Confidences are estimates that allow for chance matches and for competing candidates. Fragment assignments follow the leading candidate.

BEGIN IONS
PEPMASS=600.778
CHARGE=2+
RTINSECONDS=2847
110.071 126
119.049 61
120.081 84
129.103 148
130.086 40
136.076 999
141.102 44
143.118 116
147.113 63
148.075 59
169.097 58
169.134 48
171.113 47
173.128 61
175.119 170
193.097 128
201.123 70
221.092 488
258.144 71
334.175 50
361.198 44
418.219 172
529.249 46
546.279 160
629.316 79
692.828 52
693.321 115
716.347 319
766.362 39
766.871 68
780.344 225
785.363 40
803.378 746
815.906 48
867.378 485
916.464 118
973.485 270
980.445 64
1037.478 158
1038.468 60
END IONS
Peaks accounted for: 136.076 is imm. Y, 143.118 is internal-GL-CO, 171.113 is internal-GL, 173.128 is internal-LS-CO, 175.119 is y1, 193.097 is a2, 201.123 is internal-LS, 221.092 is b2, 258.144 is internal-GLS, 334.175 is b3, 361.198 is y2, 418.219 is y3, 529.249 is y4-NH3, 546.279 is y4, 629.316 is y5-CH4SO, 716.347 is y6-CH4SO, 780.344 is y6, 803.378 is y7-CH4SO, 867.378 is y7, 916.464 is y8-CH4SO, 973.485 is y9-CH4SO, 1037.478 is y9
Peptide call: YGLSSM(+15.99)QGWR, high, 99%
Calculated mass: 1199.5393 Da | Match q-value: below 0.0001 | Measured neutral mass: 1199.541 Da | Stretches of unproven order: S5-M6

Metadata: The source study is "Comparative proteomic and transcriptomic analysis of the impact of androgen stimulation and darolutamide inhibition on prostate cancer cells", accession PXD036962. The specimen is from Homo sapiens. Enzymatic digestion was performed using trypsin. Spectra were acquired by HCD fragmentation; the instrument was Q Exactive Plus.